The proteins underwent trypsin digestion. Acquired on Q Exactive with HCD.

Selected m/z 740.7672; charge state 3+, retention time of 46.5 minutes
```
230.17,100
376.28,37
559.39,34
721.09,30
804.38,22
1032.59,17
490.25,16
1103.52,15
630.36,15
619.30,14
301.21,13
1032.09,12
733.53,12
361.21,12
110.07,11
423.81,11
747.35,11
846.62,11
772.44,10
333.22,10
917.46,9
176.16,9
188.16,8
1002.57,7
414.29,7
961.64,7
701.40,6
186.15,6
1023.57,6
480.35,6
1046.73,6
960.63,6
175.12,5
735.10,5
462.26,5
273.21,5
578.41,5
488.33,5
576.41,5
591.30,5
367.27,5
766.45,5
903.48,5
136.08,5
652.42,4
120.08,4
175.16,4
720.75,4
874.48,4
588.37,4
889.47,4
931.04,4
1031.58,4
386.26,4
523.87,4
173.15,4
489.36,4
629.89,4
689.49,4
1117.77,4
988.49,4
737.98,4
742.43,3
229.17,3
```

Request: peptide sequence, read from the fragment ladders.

The precursor at m/z 740.7672 with charge 3+ has a neutral mass of 2219.280 Da.

y ladder, starting at 19.018 for water plus a proton, read from the C-terminus:
y1 376.28: +357.26 = K(+229.16)
y2 733.53: +357.25 = K(+229.16)
y3 846.62: +113.09 = L/I
y5 1046.73: +200.11 = tentatively L/I + S, or T + V, order unknown
y6 1117.77: +71.04 = A
From the end of the y ladder to the whole peptide (MH+): 1102.52 = a gap, left open

b series, N-terminal end first, starting from the mass of a proton (1.007):
b1 361.21: +360.20 = M with the terminal +229.16
b2 490.25: +129.04 = E
b3 619.30: +129.05 = E
b4 747.35: +128.05 = Q
b5 804.38: +57.03 = G
b6 917.46: +113.08 = L/I
b7 988.49: +71.03 = A
b8 1103.52: +115.03 = D

So far the sequence reads [+229.1629]-MEEQGLADA<200.11>LK[+229.1629]K[+229.1629], with masses in place of the unread parts. L is written for L/I.

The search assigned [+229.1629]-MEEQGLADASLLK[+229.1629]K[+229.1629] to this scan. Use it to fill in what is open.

The gap of 200.11 is SL, calculated 200.116.
Its calculated mass is 2219.280 Da, and the precursor gives 2219.280.

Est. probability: 99%
Labelled peaks: 376.28 is y1+, 733.53 is y2+, 367.27 is y2++, 846.62 is y3+, 423.81 is y3++, 480.35 is y4++, 1046.73 is y5+, 523.87 is y5++, 1117.77 is y6+, 559.39 is y6++, 652.42 is y8++, 361.21 is b1+, 490.25 is b2+, 619.30 is b3+, 747.35 is b4+, 804.38 is b5+, 917.46 is b6+, 988.49 is b7+, 1103.52 is b8+, 333.22 is a1+, 462.26 is a2+, 591.30 is a3+, 889.47 is a6+, 735.10 is precursor-NH3+++, 230.17 is intact tag